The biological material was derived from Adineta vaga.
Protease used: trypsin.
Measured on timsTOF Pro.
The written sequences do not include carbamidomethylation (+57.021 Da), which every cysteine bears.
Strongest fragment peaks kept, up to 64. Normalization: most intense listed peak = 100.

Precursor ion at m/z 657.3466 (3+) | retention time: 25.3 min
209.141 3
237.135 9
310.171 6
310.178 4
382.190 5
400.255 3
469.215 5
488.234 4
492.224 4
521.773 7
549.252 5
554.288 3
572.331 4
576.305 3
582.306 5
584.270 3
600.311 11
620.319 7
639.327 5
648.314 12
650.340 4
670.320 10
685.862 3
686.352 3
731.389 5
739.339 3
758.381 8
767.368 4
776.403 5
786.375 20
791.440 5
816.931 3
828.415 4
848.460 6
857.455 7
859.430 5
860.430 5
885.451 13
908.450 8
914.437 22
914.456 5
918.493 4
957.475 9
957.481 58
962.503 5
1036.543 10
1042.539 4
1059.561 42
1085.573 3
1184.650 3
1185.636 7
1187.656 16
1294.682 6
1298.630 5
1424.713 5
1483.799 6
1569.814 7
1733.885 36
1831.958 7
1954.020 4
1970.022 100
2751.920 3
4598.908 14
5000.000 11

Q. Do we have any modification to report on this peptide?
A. Negative.

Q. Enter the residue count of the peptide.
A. 17 amino acid residues.

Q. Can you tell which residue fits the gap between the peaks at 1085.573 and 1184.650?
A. gap=99.077; residue=valine (V); residue mass=99.068

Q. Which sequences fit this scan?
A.
- HVYTVGEVKPEHQGVYK, near certain, 99%

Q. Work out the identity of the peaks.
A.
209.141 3 a2+
237.135 9 b2+
310.171 6 n/a
310.178 4 y2+
382.190 5 b3-H2O+
400.255 3 n/a
469.215 5 n/a
488.234 4 n/a
492.224 4 internal-PEHQ
521.773 7 n/a
549.252 5 n/a
554.288 3 n/a
572.331 4 n/a
576.305 3 n/a
582.306 5 b5-H2O+
584.270 3 n/a
600.311 11 b5+
620.319 7 b11++
639.327 5 b6-H2O+
648.314 12 internal-PEHQGV
650.340 4 n/a
670.320 10 n/a
685.862 3 y12++
686.352 3 n/a
731.389 5 y6+
739.339 3 n/a
758.381 8 a7+
767.368 4 n/a
776.403 5 n/a
786.375 20 b7+
791.440 5 n/a
816.931 3 n/a
828.415 4 n/a
848.460 6 n/a
857.455 7 a8+
859.430 5 n/a
860.430 5 y7+
885.451 13 b8+
908.450 8 y16-NH3++
914.437 22 n/a
914.456 5 n/a
918.493 4 n/a
957.475 9 n/a
957.481 58 y8+
962.503 5 n/a
1036.543 10 n/a
1042.539 4 n/a
1059.561 42 n/a
1085.573 3 y9+
1184.650 3 y10+
1185.636 7 n/a
1187.656 16 n/a
1294.682 6 n/a
1298.630 5 n/a
1424.713 5 n/a
1483.799 6 n/a
1569.814 7 n/a
1733.885 36 y15+
1831.958 7 n/a
1954.020 4 n/a
1970.022 100 prec+
2751.920 3 n/a
4598.908 14 n/a
5000.000 11 n/a